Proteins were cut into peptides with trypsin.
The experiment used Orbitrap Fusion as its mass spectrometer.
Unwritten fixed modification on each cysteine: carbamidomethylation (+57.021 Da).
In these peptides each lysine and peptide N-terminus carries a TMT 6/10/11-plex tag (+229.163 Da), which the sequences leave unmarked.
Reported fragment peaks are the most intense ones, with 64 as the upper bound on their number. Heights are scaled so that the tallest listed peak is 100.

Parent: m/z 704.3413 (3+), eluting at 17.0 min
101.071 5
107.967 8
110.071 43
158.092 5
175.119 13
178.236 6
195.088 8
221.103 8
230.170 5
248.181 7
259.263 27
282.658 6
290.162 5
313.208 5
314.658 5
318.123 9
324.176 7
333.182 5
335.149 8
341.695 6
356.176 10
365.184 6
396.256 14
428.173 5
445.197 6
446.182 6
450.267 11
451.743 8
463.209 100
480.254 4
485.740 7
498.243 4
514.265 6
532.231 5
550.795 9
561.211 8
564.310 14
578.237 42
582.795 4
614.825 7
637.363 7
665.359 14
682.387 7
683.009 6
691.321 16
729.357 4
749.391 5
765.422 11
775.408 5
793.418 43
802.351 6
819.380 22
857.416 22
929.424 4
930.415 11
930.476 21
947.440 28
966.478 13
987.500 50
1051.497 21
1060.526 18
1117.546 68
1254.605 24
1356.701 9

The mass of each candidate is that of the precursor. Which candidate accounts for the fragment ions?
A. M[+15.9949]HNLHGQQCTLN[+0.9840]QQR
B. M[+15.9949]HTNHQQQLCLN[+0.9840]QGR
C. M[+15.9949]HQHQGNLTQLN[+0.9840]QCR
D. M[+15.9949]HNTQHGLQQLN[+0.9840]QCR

Option D. Count the b and y ions that match: 3 for A, 5 for B, 7 for C and 17 for D.

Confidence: 0.99
Matched peaks: 175.119 = y1+, 335.149 = y2+, 463.209 = y3+, 578.237 = y4+, 691.321 = y5+, 819.380 = y6+, 947.440 = y7+, 1060.526 = y8+, 1117.546 = y9+, 1254.605 = y10+, 514.265 = b2+, 314.658 = b3++, 729.357 = b4+, 365.184 = b4++, 857.416 = b5+, 1051.497 = b7+, 582.795 = b8++, 158.092 = y1-NH3+, 318.123 = y2-NH3+, 445.197 = y3-H2O+, 446.182 = y3-NH3+, 561.211 = y4-NH3+, 802.351 = y6-NH3+, 930.415 = y7-NH3+, 450.267 = b2-CH4SO+, 564.310 = b3-CH4SO+, 665.359 = b4-CH4SO+, 356.176 = b4-H2O++, 793.418 = b5-CH4SO+, 930.476 = b6-CH4SO+, 987.500 = b7-CH4SO+, 1356.701 = b10-CH4SO+, 683.009 = p-CH4SO+++, 195.088 = int HG, 101.071 = Q immonium, 110.071 = H immonium, 230.170 = cleaved tag